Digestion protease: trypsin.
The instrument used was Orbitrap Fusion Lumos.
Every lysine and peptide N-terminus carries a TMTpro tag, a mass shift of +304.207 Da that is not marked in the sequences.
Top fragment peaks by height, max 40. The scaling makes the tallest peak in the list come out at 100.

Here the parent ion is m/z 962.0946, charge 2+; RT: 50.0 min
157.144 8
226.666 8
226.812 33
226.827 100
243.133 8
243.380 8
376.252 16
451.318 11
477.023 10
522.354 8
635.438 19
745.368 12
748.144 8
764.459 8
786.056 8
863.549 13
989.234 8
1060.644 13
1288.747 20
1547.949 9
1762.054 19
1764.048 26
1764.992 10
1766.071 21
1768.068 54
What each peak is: 451.318 -> y1 +K; 522.354 -> y2 +A; 635.438 -> y3 +L; 863.549 -> y5 +LD; 1547.949 -> y8 +HKD; 376.252 -> b1 +A; 1060.644 -> b4 +HKD; 1288.747 -> b6 +LD
Rank 1: AHKDLDLAK (99%)
Mods: only the fixed ones; Chemical formula: C68[13C]21H150N16[15N]6O23; Calculated monoisotopic mass: 1922.1771 Da; Share of listed intensity explained: 24%; Cleavages seen: 5 of 8; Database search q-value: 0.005; Observed mass: 1922.175 Da